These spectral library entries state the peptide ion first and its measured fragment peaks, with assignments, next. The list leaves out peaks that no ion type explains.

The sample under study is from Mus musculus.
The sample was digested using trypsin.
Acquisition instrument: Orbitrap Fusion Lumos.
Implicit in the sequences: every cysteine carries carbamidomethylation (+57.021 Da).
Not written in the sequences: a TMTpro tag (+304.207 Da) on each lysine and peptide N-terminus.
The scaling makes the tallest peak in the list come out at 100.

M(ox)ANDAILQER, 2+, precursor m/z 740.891
158.092	12	y1-NH3
175.118	52	y1
287.134	6	y2-NH3
301.113	7	int(AND)
304.161	7	y2
305.214	28	cleaved tag
372.151	6	int(ANDA)
415.193	7	y3-NH3
432.219	7	y3
452.249	7	b1
528.278	6	y4-NH3
545.303	12	y4
658.388	9	y5
688.357	22	b4-CH4SO
708.891	71	prec-CH4SO^2
729.424	100	y6
752.356	10	b4
759.394	22	b5-CH4SO
823.392	13	b5
844.451	7	y7
872.477	14	b6-CH4SO
936.477	6	b6
958.492	10	y8
1029.529	28	y9
1288.646	16	b9-H2O
Confidence: 0.99

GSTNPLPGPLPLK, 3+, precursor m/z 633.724
155.081	12	int(PG)
183.149	15	int(PL-CO)
211.144	4	int(PL)
252.134	11	int(PGP)
268.165	1	int(LPG)
305.214	7	cleaved tag
362.236	4	b1
365.218	7	int(PLPG)
449.267	6	b2
451.319	32	y1
462.272	2	int(PLPGP)
532.304	4	b3-H2O
550.315	11	b3
564.403	10	y2
636.362	9	a4
646.347	4	b4-H2O
661.456	76	y3
664.357	100	b4
761.410	9	b5
774.539	3	y4
846.498	10	a6
857.467	2	b6-NH3
871.591	4	y5
874.492	12	b6
928.613	3	y6
1010.562	2	b8-H2O
1025.665	23	y7
Confidence: 0.99

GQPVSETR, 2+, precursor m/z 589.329
112.087	11	imm(R-NH3)
158.092	21	y1-NH3
175.119	69	y1
259.140	27	y2-NH3
276.166	100	y2
284.160	14	int(PVS)
305.214	23	cleaved tag
362.234	26	b1
413.201	15	int(PVSE)
462.299	15	a2
475.214	10	y4-NH3
490.294	93	b2
492.241	11	y4
658.420	10	a4
671.336	29	y6-NH3
686.415	15	b4
688.362	35	y6
773.447	8	b5
902.489	10	b6
Confidence: 0.99

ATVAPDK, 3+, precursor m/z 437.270
185.092	9	int(PD-CO)
213.087	7	int(PD)
305.214	34	cleaved tag
348.256	10	a1
376.251	48	b1
433.309	2	y1-H2O
449.305	14	a2
451.319	47	y1
459.288	35	b2-H2O
477.298	100	b2
548.336	3	y2-H2O
548.372	24	a3
558.356	16	b3-H2O
566.346	63	y2
576.366	40	b3
619.408	1	a4
629.390	2	b4-H2O
647.403	8	b4
663.398	30	y3
859.479	3	b6
Confidence: 0.98

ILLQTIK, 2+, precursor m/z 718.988
305.214	57	cleaved tag
390.303	39	a1
418.298	100	b1
451.319	85	y1
531.382	65	b2
564.403	25	y2
616.470	6	a3
644.465	40	b3
665.451	28	y3
772.524	29	b4
776.482	10	y4-NH3
793.509	15	y4
855.560	11	b5-H2O
873.571	15	b5
906.594	11	y5
968.644	8	b6-H2O
986.656	8	b6
1019.675	16	y6
Confidence: 0.90
Other candidates: IILQTIK - 0.05